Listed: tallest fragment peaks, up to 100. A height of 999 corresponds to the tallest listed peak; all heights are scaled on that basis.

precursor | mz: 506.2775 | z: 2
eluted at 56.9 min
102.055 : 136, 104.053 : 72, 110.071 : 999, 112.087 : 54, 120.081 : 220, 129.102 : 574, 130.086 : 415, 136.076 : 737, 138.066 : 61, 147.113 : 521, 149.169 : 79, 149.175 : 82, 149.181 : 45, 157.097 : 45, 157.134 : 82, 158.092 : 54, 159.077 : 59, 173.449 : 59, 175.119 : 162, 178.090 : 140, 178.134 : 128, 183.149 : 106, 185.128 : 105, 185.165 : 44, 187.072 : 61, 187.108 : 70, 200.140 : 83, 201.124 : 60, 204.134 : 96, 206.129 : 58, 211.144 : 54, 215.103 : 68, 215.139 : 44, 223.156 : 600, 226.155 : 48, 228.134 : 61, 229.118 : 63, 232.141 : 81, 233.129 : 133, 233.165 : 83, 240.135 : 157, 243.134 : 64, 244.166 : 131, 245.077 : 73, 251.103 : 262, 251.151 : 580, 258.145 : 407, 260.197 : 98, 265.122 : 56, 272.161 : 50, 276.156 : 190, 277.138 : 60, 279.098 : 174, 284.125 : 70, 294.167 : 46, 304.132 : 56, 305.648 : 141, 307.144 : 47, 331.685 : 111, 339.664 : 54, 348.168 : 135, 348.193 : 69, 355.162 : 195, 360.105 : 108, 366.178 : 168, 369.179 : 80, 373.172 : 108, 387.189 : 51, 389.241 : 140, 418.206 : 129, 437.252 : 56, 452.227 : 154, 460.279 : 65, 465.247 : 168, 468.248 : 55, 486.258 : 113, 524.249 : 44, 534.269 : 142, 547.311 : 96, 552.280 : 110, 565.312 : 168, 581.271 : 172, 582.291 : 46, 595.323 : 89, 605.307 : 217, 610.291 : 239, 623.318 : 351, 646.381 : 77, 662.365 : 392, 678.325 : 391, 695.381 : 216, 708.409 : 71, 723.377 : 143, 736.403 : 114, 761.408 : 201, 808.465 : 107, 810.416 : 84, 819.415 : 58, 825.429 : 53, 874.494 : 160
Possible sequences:
- HLDVSALEK	0.99
Error: +0.8 ppm | Matched intensity: 47% | Bond coverage: 8 of 8 | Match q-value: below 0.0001 | From protein: 8-amino-7-oxononanoate synthase (bioF, D5RDM5) | Location: 141-149 | Order taken from the database: none
Fragment annotation: 102.06 = E immonium, 110.07 = H immonium, 129.10 = y1-H2O, 130.09 = y1-NH3, 147.11 = y1, 223.16 = a2, 233.13 = b4^2+, 251.15 = b2, 258.15 = y2-H2O, 272.16 = SAL internal, 276.16 = y2, 348.17 = b3-H2O, 366.18 = b3, 373.17 = DVSA internal, 389.24 = y3, 437.25 = a4, 460.28 = y4, 465.25 = b4, 534.27 = b5-H2O, 547.31 = y5, 552.28 = b5, 595.32 = a6, 605.31 = b6-H2O, 623.32 = b6, 646.38 = y6, 708.41 = a7, 736.40 = b7, 761.41 = y7, 874.49 = y8
Probably co-isolated: RHMQGLLPYGEGR (3+), giving 175.12 = y1, 232.14 = y2, 294.17 = b2, 418.21 = y4, 581.27 = y5, 610.29 = b5, 678.33 = y6, 723.38 = b6

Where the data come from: The sample was taken from Fusobacterium nucleatum subsp. nucleatum ATCC 23726. Recorded for this sample: strain: ATCC 23726; material: cells; genome: NZ_CP028109.1. The proteins had been digested by trypsin. Acquisition: HCD on Orbitrap Fusion.